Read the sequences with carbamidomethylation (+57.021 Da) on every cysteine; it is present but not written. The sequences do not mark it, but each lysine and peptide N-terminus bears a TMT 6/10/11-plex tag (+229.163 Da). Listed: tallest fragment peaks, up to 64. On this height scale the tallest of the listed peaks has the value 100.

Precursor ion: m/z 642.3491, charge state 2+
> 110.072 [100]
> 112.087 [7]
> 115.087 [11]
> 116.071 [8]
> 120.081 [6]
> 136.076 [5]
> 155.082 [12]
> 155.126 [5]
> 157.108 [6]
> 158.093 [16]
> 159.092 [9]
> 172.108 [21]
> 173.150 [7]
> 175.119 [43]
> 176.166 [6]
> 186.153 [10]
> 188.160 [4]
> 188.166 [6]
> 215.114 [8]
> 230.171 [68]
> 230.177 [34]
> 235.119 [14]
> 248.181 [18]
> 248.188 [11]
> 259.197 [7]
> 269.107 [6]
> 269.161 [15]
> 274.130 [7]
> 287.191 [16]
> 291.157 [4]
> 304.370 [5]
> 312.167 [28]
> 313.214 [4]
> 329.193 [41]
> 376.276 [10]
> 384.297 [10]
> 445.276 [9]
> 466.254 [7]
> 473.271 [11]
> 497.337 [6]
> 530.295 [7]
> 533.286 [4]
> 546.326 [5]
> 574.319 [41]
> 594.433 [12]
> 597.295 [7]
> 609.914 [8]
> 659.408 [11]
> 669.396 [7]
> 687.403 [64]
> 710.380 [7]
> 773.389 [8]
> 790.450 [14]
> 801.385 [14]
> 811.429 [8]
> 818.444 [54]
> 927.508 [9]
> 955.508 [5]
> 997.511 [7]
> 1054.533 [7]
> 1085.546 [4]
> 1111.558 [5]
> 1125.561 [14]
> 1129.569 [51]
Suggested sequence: GWTLMHPGR (confidence 99%)
Mods: only the fixed ones
Matched intensity: 65%
Protein: Procollagen-lysine,2-oxoglutarate 5-dioxygenase 1 (PLOD1, Q02809)
Taxon: Homo sapiens
Residues the ladder does not order: P7-G8
Fragment ions: 110.072 [imm H], 112.087 [imm R-NH3], 155.082 [int. PG], 157.108 [y1-H2O], 158.093 [y1-NH3], 159.092 [imm W], 175.119 [y1], 215.114 [y2-NH3], 230.171 [whole tag], 235.119 [int. HP], 259.197 [a1], 269.107 [int. MH], 287.191 [b1], 312.167 [y3-NH3], 329.193 [y3], 445.276 [a2], 466.254 [y4], 473.271 [b2], 546.326 [a3], 574.319 [b3], 597.295 [y5], 659.408 [a4], 669.396 [b4-H2O], 687.403 [b4], 710.380 [y6], 790.450 [a5], 811.429 [y7], 818.444 [b5], 927.508 [a6], 955.508 [b6], 997.511 [y8]

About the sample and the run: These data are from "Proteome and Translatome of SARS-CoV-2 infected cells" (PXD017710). Taxon: Homo sapiens. Experimental condition: run type: fraction series; material: cells; fraction: 8. Cleavage enzyme: trypsin. Mass spectrometer: Q Exactive HF. Fragmentation method: HCD.